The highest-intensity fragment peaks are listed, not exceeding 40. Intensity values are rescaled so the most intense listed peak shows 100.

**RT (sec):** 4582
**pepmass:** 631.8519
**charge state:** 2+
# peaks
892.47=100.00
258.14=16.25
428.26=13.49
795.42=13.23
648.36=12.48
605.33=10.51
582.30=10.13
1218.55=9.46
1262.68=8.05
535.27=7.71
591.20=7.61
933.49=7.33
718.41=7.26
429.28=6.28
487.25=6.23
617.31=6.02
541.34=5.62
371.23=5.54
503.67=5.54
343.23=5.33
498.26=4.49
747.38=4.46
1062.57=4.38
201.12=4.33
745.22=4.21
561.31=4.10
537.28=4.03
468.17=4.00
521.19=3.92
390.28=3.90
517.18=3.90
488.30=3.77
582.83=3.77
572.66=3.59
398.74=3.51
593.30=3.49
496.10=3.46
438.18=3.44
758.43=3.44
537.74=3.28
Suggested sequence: KELRAFSQQR
Certainty: tentative, 55%
Runners-up: another sequence or form - tentative, 45%
Measured neutral mass: 1261.689 Da
Labelled peaks: 892.47 [y7], 258.14 [b2], 371.23 [b3], 343.23 [a3]

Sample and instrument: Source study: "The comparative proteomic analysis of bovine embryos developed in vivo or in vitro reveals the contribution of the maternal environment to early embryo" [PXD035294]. Sampled organism(s): Bos taurus. The study compares the proteome of bovine embryos developed in vivo (recovered from superovulated, inseminated donors) with embryos produced in vitro, to assess the maternal contribution to early development. Pools of 4 grade-1 embryos at five stages (4-6 cell, 8-12 cell, morula, compact morula, blastocyst) were analysed by label-free quantitative nanoLC-MS/MS, with 3-4 pools per origin and stage. Proteins were digested with trypsin. MS used: timsTOF.